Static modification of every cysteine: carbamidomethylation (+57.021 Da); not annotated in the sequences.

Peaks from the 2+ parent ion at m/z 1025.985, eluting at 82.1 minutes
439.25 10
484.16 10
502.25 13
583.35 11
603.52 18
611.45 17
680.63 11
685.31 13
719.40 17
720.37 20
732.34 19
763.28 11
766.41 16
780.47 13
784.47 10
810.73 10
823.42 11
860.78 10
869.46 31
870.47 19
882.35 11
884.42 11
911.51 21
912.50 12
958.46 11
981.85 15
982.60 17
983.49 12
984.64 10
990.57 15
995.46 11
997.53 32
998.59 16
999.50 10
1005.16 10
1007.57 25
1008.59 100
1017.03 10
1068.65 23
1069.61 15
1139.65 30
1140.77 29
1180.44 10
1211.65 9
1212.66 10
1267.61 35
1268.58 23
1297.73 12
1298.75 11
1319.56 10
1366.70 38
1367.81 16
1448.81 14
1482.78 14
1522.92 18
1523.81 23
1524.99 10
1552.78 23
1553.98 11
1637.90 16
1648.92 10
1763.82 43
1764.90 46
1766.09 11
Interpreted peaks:
| m/z | ion |
|---|---|
| 732.34 | y6+ |
| 869.46 | y7+ |
| 997.53 | y8+ |
| 1068.65 | y9+ |
| 1139.65 | y10+ |
| 1267.61 | y11+ |
| 1366.70 | y12+ |
| 1552.78 | y14+ |
| 990.57 | y18++ |
| 685.31 | b7+ |
| 784.47 | b8+ |
| 1319.56 | b13+ |
| 1448.81 | b14+ |
| 1648.92 | b16+ |
| 1763.82 | b17+ |
| 766.41 | b8-H2O+ |
| 1017.03 | prec-H2O++ |
| 870.47 | y7+ iso1 |
| 998.59 | y8+ iso1 |
| 1069.61 | y9+ iso1 |
| 1268.58 | y11+ iso1 |
| 1367.81 | y12+ iso1 |
| 1553.98 | y14+ iso1 |
| 1764.90 | b17+ iso1 |
Ranked matches:
#1 AGQLEADVQAAQHEAEDLR	99%
Modifications: none; Calculated monoisotopic mass: 2049.9716 Da; Matched intensity: 45%; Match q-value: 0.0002; Taxon: Myxococcus xanthus

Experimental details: The sample was prepared from Myxococcus xanthus DK 1622. Proteins were cut into peptides with trypsin. Mass spectrometer: LTQ Orbitrap Velos. Fragmentation method: CID. Low-resolution MS/MS; allow 0.5 m/z on fragment masses.